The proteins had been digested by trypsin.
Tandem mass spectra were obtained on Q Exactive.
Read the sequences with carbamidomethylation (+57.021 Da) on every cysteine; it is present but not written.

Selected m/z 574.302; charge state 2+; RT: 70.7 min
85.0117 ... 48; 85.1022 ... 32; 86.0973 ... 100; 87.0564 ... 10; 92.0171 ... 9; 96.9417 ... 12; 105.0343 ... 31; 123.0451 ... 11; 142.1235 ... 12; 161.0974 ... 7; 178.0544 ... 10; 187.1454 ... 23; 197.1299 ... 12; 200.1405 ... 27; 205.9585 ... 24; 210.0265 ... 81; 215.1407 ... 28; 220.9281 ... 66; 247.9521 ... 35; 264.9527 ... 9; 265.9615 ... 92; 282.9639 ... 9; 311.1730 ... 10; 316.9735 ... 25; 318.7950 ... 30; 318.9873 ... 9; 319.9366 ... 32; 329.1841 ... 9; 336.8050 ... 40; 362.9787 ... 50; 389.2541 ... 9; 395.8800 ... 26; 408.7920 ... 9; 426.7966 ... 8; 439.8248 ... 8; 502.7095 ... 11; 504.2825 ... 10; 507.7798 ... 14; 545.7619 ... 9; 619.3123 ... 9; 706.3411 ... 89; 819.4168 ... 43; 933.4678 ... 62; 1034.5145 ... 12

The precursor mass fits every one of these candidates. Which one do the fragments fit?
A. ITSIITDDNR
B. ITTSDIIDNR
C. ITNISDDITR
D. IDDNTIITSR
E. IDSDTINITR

Which one? C, ITNISDDITR. Matches (b and y ions) = 3 for A, 3 for B, 9 for C, 1 for D and 2 for E.

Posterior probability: 99%
Fragment matches: {"389.2541": "y3", "504.2825": "y4", "619.3123": "y5", "706.3411": "y6", "819.4168": "y7", "933.4678": "y8", "1034.5145": "y9", "215.1407": "b2", "329.1841": "b3", "197.1299": "b2-18", "311.1730": "b3-18", "187.1454": "a2", "86.0973": "imm. L/I", "87.0564": "imm. N"}